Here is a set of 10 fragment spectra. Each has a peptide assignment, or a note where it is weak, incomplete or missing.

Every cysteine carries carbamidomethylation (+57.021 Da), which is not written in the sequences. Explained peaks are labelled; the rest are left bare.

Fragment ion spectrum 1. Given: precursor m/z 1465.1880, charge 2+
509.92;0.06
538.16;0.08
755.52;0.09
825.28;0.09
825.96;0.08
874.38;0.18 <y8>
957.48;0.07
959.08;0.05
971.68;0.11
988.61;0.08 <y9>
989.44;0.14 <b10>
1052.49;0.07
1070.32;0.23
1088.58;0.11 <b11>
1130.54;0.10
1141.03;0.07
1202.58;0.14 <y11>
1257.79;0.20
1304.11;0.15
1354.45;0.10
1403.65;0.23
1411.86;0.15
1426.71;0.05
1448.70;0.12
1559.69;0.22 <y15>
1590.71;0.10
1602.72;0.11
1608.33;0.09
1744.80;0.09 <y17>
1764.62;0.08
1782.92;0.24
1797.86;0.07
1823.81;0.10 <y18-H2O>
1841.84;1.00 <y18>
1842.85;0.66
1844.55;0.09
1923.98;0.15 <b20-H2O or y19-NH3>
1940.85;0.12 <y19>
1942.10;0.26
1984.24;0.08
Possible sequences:
* ALDIGEDTSSVPGQGQTADVNPNDSTVNK (90%)
Matched intensity: 38% | Cleavages seen: 7 of 28 | Species: Ceratopteris richardii

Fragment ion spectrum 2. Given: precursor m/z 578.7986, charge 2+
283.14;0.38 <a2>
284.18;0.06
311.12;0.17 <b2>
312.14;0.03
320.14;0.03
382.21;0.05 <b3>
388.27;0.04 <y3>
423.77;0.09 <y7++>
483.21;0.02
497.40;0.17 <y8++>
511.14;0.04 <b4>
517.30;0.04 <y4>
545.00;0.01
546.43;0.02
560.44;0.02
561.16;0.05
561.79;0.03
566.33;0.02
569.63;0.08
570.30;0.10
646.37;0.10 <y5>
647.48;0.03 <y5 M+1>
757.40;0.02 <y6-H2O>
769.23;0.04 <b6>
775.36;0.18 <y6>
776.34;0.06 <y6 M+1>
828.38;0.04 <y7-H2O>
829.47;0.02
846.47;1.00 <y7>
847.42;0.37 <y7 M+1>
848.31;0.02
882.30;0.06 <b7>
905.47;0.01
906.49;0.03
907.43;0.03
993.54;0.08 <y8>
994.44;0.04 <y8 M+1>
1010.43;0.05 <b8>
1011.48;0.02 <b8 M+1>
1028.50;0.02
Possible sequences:
* YFAEEELKK (99%)
Matched intensity: 84% | Cleavages seen: 8 of 8 | Species: Ceratopteris richardii

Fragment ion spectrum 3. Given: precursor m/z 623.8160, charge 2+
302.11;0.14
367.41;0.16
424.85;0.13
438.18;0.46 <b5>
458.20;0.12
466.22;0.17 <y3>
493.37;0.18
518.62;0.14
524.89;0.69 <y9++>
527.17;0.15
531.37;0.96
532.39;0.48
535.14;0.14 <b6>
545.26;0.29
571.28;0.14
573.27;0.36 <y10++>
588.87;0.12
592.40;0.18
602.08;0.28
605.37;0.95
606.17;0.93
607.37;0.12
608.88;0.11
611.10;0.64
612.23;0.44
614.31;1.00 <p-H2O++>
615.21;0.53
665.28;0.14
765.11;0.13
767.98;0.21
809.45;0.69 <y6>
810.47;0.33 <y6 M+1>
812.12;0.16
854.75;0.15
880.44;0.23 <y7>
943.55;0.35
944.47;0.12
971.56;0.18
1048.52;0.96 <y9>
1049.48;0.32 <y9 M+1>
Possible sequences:
* TPPAAPVM(+15.99)QYR (99%)
Matched intensity: 38% | Cleavages seen: 6 of 10 | Species: Ceratopteris richardii

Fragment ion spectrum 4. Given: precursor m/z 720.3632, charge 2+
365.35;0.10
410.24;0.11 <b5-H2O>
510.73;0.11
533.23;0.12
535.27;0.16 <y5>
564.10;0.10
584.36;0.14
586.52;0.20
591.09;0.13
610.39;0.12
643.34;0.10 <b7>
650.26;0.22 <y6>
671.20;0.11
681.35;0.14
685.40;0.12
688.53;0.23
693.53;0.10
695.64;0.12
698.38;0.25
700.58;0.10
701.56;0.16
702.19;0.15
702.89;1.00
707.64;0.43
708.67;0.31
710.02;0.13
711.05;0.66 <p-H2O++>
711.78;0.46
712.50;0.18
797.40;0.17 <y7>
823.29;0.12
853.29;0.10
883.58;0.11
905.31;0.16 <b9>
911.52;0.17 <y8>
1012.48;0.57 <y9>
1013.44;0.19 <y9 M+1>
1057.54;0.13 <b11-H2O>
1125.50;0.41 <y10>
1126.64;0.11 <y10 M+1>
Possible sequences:
* GASVLTNFDGLAM(+15.99)K (99%)
Matched intensity: 37% | Cleavages seen: 6 of 13 | Species: Ceratopteris richardii

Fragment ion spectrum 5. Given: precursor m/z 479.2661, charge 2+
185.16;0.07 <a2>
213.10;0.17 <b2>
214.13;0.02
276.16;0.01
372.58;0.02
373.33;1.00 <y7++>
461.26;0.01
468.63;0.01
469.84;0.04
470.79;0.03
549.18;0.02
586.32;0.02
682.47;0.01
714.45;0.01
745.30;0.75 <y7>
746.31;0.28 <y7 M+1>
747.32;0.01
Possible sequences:
* IVPVGTDEK (90%)
Matched intensity: 91% | Cleavages seen: 1 of 8 | Species: Ceratopteris richardii

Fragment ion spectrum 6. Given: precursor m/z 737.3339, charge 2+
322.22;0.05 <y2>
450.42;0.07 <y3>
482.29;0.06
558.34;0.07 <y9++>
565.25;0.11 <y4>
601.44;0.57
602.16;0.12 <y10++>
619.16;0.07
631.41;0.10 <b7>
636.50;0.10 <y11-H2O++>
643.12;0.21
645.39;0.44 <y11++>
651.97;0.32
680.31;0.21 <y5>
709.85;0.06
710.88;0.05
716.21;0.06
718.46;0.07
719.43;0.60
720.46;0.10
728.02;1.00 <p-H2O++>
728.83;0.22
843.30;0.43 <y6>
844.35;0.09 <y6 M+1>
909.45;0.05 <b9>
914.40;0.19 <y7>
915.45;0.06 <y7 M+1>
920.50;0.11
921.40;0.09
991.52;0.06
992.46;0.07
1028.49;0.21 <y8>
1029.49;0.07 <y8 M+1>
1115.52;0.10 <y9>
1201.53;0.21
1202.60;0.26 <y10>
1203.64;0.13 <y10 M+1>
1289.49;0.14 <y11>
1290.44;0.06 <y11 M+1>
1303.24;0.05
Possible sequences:
* AISSSNAYDDQFR (99%)
Matched intensity: 58% | Cleavages seen: 10 of 12 | Species: Ceratopteris richardii

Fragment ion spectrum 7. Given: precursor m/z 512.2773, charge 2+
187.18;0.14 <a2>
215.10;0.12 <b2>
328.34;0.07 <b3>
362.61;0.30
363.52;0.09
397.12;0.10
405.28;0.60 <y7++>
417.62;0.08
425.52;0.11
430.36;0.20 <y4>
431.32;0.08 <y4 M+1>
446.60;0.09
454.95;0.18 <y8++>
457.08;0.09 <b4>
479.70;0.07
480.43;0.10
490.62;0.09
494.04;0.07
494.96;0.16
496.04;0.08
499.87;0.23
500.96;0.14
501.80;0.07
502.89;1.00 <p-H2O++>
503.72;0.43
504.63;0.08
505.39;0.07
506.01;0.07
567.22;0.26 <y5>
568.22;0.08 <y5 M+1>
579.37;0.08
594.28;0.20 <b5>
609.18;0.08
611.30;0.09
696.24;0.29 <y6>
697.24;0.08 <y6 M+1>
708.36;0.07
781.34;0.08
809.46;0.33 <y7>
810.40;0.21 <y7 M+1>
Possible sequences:
* DVLEHPSVK (99%)
Matched intensity: 58% | Cleavages seen: 5 of 8 | Species: Ceratopteris richardii

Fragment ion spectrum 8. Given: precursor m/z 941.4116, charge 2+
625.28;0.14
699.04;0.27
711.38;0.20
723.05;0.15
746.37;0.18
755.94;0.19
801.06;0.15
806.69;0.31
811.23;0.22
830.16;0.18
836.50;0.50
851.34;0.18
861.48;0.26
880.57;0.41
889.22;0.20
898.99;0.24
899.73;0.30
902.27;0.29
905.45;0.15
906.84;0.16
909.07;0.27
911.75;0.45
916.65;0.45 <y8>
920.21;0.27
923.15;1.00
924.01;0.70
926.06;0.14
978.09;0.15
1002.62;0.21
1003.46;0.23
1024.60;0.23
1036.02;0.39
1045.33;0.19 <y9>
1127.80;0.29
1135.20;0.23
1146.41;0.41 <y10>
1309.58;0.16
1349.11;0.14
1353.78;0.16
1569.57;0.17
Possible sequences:
* NVTCNFTEGAM(+15.99)YSFPK (60%)
* another sequence or form (40%)

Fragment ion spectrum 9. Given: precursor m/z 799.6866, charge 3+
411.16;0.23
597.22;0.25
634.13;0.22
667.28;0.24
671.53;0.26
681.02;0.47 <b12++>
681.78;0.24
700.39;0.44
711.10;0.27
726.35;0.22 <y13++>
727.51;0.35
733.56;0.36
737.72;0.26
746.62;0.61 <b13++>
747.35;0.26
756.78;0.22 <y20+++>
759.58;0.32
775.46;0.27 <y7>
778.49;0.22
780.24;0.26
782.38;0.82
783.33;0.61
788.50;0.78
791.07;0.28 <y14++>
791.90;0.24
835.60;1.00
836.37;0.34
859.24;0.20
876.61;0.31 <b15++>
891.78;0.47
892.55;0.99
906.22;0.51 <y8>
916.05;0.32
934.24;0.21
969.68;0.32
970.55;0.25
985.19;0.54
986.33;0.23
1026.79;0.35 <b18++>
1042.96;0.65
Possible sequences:
* ESRPFISEGEDLMMENADNGR (90%)
Matched intensity: 21% | Cleavages seen: 8 of 20

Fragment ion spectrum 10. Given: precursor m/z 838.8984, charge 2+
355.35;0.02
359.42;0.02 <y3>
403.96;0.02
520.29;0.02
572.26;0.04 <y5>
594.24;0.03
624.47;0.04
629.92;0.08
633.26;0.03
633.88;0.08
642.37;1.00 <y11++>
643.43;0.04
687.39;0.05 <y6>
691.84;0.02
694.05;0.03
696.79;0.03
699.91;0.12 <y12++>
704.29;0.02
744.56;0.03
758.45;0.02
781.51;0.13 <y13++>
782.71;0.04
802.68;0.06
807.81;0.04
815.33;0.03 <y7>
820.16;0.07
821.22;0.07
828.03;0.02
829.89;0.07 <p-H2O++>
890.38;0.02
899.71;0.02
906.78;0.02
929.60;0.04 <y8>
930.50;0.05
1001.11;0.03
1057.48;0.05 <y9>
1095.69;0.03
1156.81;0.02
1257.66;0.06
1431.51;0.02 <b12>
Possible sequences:
* DYDPEQNKDNVLAR (99%)
Matched intensity: 59% | Cleavages seen: 10 of 13

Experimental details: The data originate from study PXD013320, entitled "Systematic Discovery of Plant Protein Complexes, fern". Organism(s): Ceratopteris richardii. Digestion enzyme: trypsin. Source instrument: Orbitrap Fusion. Low-resolution MS/MS; allow 0.5 m/z on fragment masses.